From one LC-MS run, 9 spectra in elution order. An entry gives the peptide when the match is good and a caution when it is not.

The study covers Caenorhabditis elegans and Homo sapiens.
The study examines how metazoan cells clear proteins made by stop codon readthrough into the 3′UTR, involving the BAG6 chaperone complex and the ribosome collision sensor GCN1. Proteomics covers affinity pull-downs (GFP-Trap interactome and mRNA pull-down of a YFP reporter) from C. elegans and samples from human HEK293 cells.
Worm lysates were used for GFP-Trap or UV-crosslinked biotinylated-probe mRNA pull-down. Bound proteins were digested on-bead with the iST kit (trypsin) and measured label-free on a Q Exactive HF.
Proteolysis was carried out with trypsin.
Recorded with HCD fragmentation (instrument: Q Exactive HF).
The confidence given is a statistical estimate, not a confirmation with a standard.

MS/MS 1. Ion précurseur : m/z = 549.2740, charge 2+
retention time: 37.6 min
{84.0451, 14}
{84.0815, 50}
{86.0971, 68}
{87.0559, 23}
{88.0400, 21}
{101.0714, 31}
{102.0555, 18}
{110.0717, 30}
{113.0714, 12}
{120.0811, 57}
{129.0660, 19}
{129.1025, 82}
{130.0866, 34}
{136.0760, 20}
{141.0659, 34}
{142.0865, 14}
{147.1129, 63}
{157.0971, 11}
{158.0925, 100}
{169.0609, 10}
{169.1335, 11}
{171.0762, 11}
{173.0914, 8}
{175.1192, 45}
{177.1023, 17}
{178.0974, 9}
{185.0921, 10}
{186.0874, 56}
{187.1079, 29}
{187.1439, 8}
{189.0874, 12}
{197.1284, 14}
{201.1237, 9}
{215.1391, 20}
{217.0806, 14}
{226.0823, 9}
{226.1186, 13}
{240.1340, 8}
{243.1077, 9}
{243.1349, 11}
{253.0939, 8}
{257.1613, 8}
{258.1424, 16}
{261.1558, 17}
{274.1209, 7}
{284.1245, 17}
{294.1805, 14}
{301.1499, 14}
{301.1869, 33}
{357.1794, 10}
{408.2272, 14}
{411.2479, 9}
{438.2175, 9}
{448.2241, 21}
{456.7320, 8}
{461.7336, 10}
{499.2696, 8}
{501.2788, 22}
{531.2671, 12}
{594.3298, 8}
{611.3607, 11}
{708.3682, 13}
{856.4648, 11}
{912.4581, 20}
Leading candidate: NAGFNK(cm)FNK
ID confidence: moderate
Labelled peaks: immonium K-NH3 at 84.0815, a1 at 87.0559, immonium F at 120.0811, y1-H2O at 129.1025, y1-NH3 at 130.0866, y1 at 147.1129, a2 at 158.0925, b2-NH3 at 169.0609, b2 at 186.0874, b3-NH3 at 226.0823, b3 at 243.1077, y2 at 261.1558, y3 at 408.2272, y7-NH3++ at 448.2241, y7++ at 456.7320, y4 at 594.3298, y5 at 708.3682, y7 at 912.4581

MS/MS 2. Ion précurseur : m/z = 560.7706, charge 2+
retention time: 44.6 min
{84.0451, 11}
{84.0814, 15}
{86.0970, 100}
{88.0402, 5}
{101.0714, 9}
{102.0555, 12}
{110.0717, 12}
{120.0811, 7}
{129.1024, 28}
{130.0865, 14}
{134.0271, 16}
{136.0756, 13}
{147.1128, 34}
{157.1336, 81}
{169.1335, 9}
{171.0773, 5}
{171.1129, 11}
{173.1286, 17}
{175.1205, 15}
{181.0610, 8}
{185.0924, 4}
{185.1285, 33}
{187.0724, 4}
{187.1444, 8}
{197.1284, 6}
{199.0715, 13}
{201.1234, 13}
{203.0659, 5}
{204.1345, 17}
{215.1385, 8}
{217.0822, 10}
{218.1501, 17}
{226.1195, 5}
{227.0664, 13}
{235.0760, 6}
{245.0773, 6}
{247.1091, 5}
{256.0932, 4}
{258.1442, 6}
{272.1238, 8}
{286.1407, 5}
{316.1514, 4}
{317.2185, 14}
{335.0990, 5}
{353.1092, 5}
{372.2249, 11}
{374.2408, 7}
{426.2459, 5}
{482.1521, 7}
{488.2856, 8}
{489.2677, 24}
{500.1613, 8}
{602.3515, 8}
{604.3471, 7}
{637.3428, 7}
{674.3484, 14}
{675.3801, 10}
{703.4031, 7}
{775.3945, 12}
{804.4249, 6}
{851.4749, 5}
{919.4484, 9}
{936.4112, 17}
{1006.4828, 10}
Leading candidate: EDGDTLGDVAK with an M+1 precursor
ID confidence: high
Mods: none; Explained intensity: 43%; Protein's organism: Caenorhabditis elegans
Labelled peaks: immonium E-H2O at 84.0451, immonium K-NH3 at 84.0814, immonium L/I at 86.0970, immonium D at 88.0402, a1 at 102.0555, y1-H2O at 129.1024, y1-NH3 at 130.0865, y1 at 147.1128, y2-NH3 at 201.1234, a2 at 217.0822, y2 at 218.1501, b2-H2O at 227.0664, b2 at 245.0773, int(GDV) at 272.1238, int(LGD) at 286.1407, y3 at 317.2185, y5 at 489.2677, b5-H2O at 500.1613, y6 at 602.3515, y7 at 703.4031

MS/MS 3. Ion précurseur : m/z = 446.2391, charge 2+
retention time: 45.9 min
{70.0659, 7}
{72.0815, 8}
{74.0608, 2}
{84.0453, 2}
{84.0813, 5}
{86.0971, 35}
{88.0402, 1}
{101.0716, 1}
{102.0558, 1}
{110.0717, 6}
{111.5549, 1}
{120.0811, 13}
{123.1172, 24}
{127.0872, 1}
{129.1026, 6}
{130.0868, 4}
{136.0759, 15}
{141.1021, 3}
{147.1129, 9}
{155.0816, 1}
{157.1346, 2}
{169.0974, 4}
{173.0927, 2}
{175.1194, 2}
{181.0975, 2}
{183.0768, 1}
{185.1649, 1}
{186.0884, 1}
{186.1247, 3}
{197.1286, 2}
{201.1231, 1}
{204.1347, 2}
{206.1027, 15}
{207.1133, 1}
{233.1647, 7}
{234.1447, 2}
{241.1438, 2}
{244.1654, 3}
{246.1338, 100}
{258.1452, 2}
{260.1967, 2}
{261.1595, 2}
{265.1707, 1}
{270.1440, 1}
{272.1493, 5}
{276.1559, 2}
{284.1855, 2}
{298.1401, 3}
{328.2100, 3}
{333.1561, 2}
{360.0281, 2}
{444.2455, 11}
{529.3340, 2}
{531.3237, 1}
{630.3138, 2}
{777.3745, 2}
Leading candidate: IFADPAEK with an M+1 precursor
ID confidence: moderate
Labelled peaks: immonium P at 70.0659, immonium E-H2O at 84.0453, immonium K-NH3 at 84.0813, immonium L/I at 86.0971, immonium D at 88.0402, immonium E at 102.0558, immonium F at 120.0811, y1-H2O at 129.1026, y1-NH3 at 130.0868, y1 at 147.1129, a2 at 233.1647, y2-H2O at 258.1452, b2 at 261.1595, y2 at 276.1559, int(PAE) at 298.1401, y4 at 444.2455, y6 at 630.3138, y7 at 777.3745

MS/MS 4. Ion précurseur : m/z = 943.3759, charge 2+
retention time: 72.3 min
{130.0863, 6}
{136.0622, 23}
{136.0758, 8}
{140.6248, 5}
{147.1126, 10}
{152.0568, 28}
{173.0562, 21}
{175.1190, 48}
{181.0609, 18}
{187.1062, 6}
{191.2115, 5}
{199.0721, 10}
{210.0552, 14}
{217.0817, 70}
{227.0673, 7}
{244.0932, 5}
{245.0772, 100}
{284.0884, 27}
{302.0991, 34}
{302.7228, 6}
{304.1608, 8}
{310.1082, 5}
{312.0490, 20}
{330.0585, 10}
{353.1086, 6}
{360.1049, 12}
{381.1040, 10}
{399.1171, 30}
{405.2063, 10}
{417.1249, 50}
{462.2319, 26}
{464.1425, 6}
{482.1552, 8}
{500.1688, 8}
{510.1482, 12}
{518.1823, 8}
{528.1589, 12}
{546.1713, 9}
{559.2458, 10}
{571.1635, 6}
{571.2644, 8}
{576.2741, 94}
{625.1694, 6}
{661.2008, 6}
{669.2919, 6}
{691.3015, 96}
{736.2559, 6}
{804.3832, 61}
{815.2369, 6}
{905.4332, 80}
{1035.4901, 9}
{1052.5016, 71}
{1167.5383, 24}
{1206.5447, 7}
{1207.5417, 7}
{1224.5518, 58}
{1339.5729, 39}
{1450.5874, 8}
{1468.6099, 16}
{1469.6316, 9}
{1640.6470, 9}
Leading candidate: DEGDEDGDFTIDNGTER with an M+1 precursor
ID confidence: very high
Mods: none; Explained intensity: 77%; Protein's organism: Caenorhabditis elegans
Labelled peaks: int(GD) at 173.0562, y1 at 175.1190, a2 at 217.0817, b2-H2O at 227.0673, b2 at 245.0772, b3-H2O at 284.0884, b3 at 302.0991, y2 at 304.1608, int(DED) at 360.1049, b4-H2O at 399.1171, y3 at 405.2063, b4 at 417.1249, y4 at 462.2319, b5-H2O at 528.1589, b5 at 546.1713, y5-NH3 at 559.2458, y5 at 576.2741, b6 at 661.2008, y6 at 691.3015, y7 at 804.3832, b8-H2O at 815.2369, y8 at 905.4332, y9 at 1052.5016, y10 at 1167.5383, y11-H2O at 1206.5447, y11-H2O M+1 at 1207.5417, y11 at 1224.5518, y12 at 1339.5729, y13 at 1468.6099

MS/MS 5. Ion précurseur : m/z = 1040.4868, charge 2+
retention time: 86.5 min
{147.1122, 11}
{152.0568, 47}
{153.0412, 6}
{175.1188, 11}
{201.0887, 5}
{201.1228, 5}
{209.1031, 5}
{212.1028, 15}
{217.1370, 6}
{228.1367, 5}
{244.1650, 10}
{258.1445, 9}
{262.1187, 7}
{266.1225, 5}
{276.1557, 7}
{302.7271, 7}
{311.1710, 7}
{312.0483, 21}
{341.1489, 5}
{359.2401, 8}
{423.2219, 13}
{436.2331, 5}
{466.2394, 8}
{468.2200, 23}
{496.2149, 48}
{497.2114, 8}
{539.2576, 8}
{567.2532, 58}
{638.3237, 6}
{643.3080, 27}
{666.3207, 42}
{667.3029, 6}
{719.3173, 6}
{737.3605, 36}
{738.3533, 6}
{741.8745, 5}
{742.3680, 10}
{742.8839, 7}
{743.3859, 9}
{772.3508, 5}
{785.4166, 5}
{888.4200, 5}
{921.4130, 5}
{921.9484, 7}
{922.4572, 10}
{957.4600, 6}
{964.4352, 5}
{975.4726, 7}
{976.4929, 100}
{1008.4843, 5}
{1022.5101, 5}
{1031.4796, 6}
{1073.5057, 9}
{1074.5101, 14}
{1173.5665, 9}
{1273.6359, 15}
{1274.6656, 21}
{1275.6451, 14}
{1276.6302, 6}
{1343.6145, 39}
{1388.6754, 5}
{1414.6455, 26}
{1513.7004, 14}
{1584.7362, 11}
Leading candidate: GAATGHAVAPSSDNSIGYFEK with an M+1 precursor
ID confidence: high
Mods: none; Explained intensity: 20%; Protein's organism: Caenorhabditis elegans
Labelled peaks: y1 at 147.1122, y2-H2O at 258.1445, y2 at 276.1557, y3 at 423.2219, y5 at 643.3080, b17-H2O++ at 738.3533, y8 at 957.4600, precursor-NH3++ at 1031.4796, y12 at 1343.6145, y13 at 1414.6455, y14 at 1513.7004, y15 at 1584.7362

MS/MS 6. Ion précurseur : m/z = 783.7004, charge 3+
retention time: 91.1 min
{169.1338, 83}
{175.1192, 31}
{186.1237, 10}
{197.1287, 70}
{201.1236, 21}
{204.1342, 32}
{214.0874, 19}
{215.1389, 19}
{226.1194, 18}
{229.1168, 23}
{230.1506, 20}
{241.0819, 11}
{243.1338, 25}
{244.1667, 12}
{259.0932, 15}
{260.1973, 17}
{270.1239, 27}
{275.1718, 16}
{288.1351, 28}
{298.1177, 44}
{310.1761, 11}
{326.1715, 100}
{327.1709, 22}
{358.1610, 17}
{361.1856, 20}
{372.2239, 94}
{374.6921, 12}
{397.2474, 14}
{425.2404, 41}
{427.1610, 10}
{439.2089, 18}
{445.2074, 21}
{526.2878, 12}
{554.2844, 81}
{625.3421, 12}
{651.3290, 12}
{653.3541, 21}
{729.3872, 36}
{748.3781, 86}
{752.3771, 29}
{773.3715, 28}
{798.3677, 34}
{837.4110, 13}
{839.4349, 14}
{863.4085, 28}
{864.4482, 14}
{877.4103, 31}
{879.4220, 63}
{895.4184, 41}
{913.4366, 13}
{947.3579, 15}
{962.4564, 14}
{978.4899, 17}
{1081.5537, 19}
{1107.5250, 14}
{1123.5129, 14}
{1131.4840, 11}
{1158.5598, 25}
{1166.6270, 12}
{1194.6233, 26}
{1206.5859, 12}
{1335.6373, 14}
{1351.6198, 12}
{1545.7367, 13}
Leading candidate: EWEETKPPGSASSVDPFGHYK with an M+1 precursor
ID confidence: high
Mods: none; Explained intensity: 30%; Protein's organism: Caenorhabditis elegans
Labelled peaks: a2 at 288.1351, b2-H2O at 298.1177, y2 at 310.1761, y5++ at 326.1715, y6++ at 374.6921, b3-H2O at 427.1610, int(PFGH) at 439.2089, y5 at 651.3290, y6 at 748.3781, y15++ at 773.3715, y16++ at 837.4110, y7 at 863.4085, y17-NH3++ at 879.4220, y8 at 962.4564, b10-H2O at 1123.5129, y13 at 1351.6198, y15 at 1545.7367

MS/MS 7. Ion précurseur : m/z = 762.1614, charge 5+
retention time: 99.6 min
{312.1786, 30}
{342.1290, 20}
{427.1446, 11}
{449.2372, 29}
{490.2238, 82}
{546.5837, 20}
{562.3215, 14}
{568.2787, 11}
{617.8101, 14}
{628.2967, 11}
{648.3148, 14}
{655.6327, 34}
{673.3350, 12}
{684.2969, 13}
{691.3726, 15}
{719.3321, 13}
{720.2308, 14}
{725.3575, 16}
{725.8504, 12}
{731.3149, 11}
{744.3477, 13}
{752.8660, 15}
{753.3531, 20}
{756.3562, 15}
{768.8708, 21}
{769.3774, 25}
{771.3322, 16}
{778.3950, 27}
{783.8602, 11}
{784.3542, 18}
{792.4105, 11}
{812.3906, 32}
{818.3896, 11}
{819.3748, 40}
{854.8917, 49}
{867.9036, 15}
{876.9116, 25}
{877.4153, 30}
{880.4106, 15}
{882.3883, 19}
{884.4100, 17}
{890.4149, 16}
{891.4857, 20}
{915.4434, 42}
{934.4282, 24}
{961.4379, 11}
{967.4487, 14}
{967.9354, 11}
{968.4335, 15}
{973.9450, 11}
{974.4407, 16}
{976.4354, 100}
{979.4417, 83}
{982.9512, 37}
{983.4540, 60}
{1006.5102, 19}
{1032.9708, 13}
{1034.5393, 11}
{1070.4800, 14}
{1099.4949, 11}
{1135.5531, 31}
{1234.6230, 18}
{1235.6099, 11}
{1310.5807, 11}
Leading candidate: ALQEGEISPARDDEITNPDESSSQVEDLSELHHR with an M+3 precursor
ID confidence: very high
Mods: none; Explained intensity: 48%; Protein's organism: Caenorhabditis elegans
Labelled peaks: y2 at 312.1786, int(PDE) at 342.1290, y3 at 449.2372, y4 at 562.3215, y9++ at 568.2787, y10++ at 617.8101, b6 at 628.2967, y17+++ at 655.6327, y11-NH3++ at 673.3350, int(PARDDE) at 684.2969, y5 at 691.3726, y12++ at 725.3575, b14++ at 756.3562, y13++ at 768.8708, y13++ M+1 at 769.3774, y6 at 778.3950, y14++ at 812.3906, b16-NH3++ at 854.8917, y15-H2O++ at 867.9036, y15++ at 876.9116, y15++ M+1 at 877.4153, y7 at 891.4857, y16++ at 934.4282, y17-H2O++ at 973.9450, y17-NH3++ at 974.4407, y17++ at 982.9512, y17++ M+1 at 983.4540, y8 at 1006.5102, y9 at 1135.5531, y10 at 1234.6230

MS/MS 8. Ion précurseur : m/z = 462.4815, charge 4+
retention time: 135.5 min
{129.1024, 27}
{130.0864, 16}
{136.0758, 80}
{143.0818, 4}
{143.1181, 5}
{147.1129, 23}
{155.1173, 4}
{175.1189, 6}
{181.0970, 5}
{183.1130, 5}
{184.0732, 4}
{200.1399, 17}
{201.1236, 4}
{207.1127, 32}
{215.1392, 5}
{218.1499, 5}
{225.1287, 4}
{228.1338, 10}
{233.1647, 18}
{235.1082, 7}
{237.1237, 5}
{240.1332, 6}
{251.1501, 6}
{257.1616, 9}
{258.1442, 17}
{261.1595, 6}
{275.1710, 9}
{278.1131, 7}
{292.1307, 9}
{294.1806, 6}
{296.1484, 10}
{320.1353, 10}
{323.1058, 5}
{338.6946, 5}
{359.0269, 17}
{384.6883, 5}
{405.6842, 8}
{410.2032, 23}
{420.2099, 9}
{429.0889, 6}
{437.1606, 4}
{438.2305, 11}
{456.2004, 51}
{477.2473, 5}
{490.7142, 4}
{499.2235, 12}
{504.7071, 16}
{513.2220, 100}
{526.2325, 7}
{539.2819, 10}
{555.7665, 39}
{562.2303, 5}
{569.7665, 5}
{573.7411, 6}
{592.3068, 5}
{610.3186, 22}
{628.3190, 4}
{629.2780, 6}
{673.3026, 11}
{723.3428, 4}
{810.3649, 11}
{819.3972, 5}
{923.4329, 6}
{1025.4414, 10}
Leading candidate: FLAAGLNADNLVATYQK, carrying a calcium ion in place of two protons (+37.947 Da) at an undetermined site
ID confidence: low
Labelled peaks: y1-H2O at 129.1024, y1-NH3 at 130.0864, immonium Y at 136.0758, y1 at 147.1129, a2 at 233.1647, y2-H2O at 257.1616, y2-NH3 at 258.1442, b2 at 261.1595, y2 at 275.1710, y3 at 438.2305, y4 at 539.2819, y5-H2O at 592.3068, y5 at 610.3186, y11-NH3++ at 629.2780, b10 at 1025.4414

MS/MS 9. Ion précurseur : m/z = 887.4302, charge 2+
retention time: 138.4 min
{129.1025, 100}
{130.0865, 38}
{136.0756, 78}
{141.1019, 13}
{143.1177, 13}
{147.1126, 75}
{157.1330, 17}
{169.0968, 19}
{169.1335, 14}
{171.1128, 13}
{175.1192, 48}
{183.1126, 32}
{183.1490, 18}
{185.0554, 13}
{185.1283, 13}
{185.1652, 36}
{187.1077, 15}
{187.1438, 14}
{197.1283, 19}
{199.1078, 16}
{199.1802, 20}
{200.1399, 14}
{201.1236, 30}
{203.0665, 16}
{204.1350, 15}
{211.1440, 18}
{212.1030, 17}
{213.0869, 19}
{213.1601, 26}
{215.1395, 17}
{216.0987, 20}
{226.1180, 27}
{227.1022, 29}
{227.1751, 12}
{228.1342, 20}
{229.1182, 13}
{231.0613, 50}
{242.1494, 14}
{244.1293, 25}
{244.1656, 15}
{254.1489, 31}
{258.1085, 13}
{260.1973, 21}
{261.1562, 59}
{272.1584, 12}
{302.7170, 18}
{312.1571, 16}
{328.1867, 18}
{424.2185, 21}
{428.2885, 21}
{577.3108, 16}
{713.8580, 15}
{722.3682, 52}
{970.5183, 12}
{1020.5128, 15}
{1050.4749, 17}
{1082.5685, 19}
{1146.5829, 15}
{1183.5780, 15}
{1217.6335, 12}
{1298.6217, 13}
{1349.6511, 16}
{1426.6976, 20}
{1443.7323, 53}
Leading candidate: DDVPETFREFLYNK with an M+1 precursor
ID confidence: high
Mods: none; Explained intensity: 42%; Protein's organism: Caenorhabditis elegans
Labelled peaks: y1-H2O at 129.1025, y1-NH3 at 130.0865, immonium Y at 136.0756, y1 at 147.1126, a2 at 203.0665, b2 at 231.0613, y2-NH3 at 244.1293, y2 at 261.1562, int(DVP) at 312.1571, y3 at 424.2185, y11-NH3++ at 713.8580, y11++ at 722.3682, y9 at 1217.6335, b11 at 1349.6511, y11-NH3 at 1426.6976, y11 at 1443.7323